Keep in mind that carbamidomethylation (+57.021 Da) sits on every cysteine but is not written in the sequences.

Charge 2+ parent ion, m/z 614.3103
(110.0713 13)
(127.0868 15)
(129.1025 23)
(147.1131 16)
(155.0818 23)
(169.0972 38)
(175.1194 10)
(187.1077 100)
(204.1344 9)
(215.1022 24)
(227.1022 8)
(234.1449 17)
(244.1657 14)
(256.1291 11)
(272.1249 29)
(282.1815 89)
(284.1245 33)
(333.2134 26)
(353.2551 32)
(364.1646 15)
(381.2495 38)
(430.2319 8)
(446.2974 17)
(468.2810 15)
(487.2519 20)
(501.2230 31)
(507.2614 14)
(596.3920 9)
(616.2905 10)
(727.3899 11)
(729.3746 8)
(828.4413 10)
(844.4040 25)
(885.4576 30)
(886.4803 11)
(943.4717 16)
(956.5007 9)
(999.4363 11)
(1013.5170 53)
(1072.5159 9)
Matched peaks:
- y1 +K, 147.1131
- y3 +GC, 364.1646
- y7, 828.4413
- y8 +G, 885.4576
- y9 +A, 956.5007
- y10 +G, 1013.5170
- y10^2+, 507.2614
- b2 +DV, 215.1022
- b3 +G, 272.1249
- b6 +AGT, 501.2230
- b8 +LL, 727.3899
- y1-H2O, 129.1025
- a2, 187.1077
- immonium H, 110.0713
Call: DVGAGTLLHGCK
Certainty: 99%
Could also be: nothing close
Mods: only the fixed ones
Precursor mass error: -1.4 ppm
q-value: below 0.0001
Stretches of unproven order: D1-V2, G10-C11
Likely interfering peptide: GPEVDIEGPEGK, 2+, precursor 613.80. Ions: b2 155.0818, y2 204.1344, b3 284.1245, y4 430.2319, y5 487.2519, y6 616.2905, y7 729.3746, y8 844.4040, y9 943.4717, y10 1072.5159

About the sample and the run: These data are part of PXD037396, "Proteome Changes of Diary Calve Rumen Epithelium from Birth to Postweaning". The sample analysed here came from Bos taurus. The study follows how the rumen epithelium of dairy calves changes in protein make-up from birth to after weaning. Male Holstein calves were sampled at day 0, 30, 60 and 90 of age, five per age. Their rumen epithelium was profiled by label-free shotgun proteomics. Sample conditions: strain: Holstein; material: rumen epithelium. The proteins underwent trypsin digestion. Mass spectrometer Q Exactive HF, fragmentation HCD.